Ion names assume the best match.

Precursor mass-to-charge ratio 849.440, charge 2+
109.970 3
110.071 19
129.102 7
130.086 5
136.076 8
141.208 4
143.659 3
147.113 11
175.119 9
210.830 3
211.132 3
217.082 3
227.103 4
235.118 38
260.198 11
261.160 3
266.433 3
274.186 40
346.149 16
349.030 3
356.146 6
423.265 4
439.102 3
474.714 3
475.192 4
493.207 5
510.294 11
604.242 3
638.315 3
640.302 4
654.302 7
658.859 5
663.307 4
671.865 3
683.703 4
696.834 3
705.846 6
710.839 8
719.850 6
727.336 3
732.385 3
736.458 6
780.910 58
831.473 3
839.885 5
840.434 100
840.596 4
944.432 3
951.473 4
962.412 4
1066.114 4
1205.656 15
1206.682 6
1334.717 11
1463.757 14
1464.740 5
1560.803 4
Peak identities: 110.071 (immonium H); 129.102 (y1-H2O); 130.086 (y1-NH3); 136.076 (immonium Y); 147.113 (y1); 227.103 (internal PE); 235.118 (b2); 260.198 (y2); 346.149 (b3-H2O); 356.146 (internal PEE); 423.265 (y3); 475.192 (b4-H2O); 493.207 (b4); 510.294 (y4); 638.315 (b11(2+)); 658.859 (y11-H2O(2+)); 710.839 (b12-H2O(2+)); 719.850 (b12(2+)); 732.385 (y12(2+)); 736.458 (y6); 780.910 (y13(2+)); 840.434 (precursor-H2O(2+)); 962.412 (b8); 1205.656 (y10); 1334.717 (y11); 1463.757 (y12); 1560.803 (y13)
Sequences that fit:
- HPEEPKEDIISYIK 99%
PTMs: none; Theoretical neutral mass: 1696.8672 Da; Matched intensity: 72%; Bonds covered: 9 of 13; Protein: Uncharacterized protein (AXG93_2381s1380, A0A176VQ56); Residues: 4205-4218; Taxon: Marchantia polymorpha; Observed mass: 1696.865 Da

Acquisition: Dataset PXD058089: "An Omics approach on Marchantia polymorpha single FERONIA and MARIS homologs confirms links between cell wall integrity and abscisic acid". organism=Marchantia polymorpha. The sample: run type: fraction series; material: thallus with rhizoids; pooled conditions: Tak-1, Tak-2, Mpfer-1, Mpmri-1; extract: strong cation exchange fractionation; fraction: SCX fraction 8. Protease for the digest: trypsin. Measured on Q Exactive Plus (HCD).